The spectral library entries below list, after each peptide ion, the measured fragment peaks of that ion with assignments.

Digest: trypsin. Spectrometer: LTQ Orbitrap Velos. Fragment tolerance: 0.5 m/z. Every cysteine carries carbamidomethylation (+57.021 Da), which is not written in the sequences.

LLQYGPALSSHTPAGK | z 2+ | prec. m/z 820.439
355.18 / 21 = b3
372.18 / 45 = y4
373.19 / 9 = y4 13C
445.25 / 6
473.21 / 16 = y5
490.24 / 7 = a4
500.17 / 8 = b4-H2O
502.30 / 6
518.23 / 10 = b4
561.87 / 8 = y12^2
575.27 / 19 = b5
576.34 / 7 = b5 13C
610.27 / 10 = y6
613.26 / 7
643.42 / 22 = y13^2
644.37 / 5
689.55 / 14
690.51 / 11
697.32 / 22 = y7
698.60 / 79
699.40 / 43
707.48 / 40 = y14^2
708.36 / 7
726.38 / 7 = b7-NH3
743.34 / 8 = b7
764.00 / 16 = y15^2
766.33 / 13 = y8-H2O
784.32 / 50 = y8
785.38 / 25 = y8 13C
789.53 / 6
794.17 / 5
798.52 / 8
801.43 / 10
802.55 / 29
803.46 / 13
810.80 / 17
811.54 / 48 = prec-H2O^2
812.40 / 7
856.43 / 18 = b8
857.42 / 5 = b8 13C
897.36 / 18 = y9
898.44 / 8 = y9 13C
943.43 / 7 = b9
1047.49 / 10 = y11-H2O
1048.49 / 10 = y11-NH3
1065.47 / 100 = y11
1066.48 / 57 = y11 13C
1067.47 / 16
1104.53 / 15 = y12-H2O
1105.50 / 11
1122.50 / 100 = y12
1123.50 / 59 = y12 13C
1124.47 / 13
1167.51 / 10 = b11
1168.54 / 7 = b11 13C
1267.68 / 11 = y13-H2O
1268.56 / 57 = b12
1269.57 / 36 = b12 13C
1270.55 / 9
1285.52 / 47 = y13
1286.52 / 39 = y13 13C
1287.55 / 10
1436.74 / 5 = b14
1437.67 / 6
Match confidence: 0.99